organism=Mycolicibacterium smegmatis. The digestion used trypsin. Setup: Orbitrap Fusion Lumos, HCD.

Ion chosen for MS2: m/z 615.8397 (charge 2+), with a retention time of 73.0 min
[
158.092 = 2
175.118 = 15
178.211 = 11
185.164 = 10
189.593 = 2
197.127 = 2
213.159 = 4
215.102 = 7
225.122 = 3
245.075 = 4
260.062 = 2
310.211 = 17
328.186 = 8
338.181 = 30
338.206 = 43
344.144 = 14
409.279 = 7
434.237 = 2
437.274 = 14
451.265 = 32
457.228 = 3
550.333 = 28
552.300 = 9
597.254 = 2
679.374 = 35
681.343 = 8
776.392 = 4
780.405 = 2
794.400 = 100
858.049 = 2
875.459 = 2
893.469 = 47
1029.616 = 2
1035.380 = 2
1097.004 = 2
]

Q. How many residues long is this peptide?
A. 10 amino acid residues.

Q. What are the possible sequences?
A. {"[Gln->pyro-Glu]-QLIVDEVLYR": "99%"}

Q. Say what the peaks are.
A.
- 175.118: y1
- 338.181: y2
- 451.265: y3
- 550.333: y4
- 679.374: y5
- 794.400: y6
- 893.469: y7
- 225.122: b2
- 338.206: b3
- 437.274: b4
- 552.300: b5
- 681.343: b6
- 780.405: b7
- 158.092: y1-17
- 434.237: y3-17
- 776.392: y6-18
- 875.459: y7-18
- 197.127: a2
- 310.211: a3
- 409.279: a4
- 185.164: internal IV-28
- 213.159: internal IV
- 215.102: internal VD
- 245.075: internal DE
- 328.186: internal IVD
- 344.144: internal VDE
- 457.228: internal IVDE

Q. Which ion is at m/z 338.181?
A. mz=338.181; ion=y2; description=the last 2 residues (YR), charge 1+

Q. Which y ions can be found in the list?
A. y1, y2, y3, y4, y5, y6 and y7.

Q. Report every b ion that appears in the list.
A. b2, b3, b4, b5, b6 and b7.

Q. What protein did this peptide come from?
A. DNA-directed RNA polymerase subunit beta' (rpoC, A0QS66), residues 233 to 242.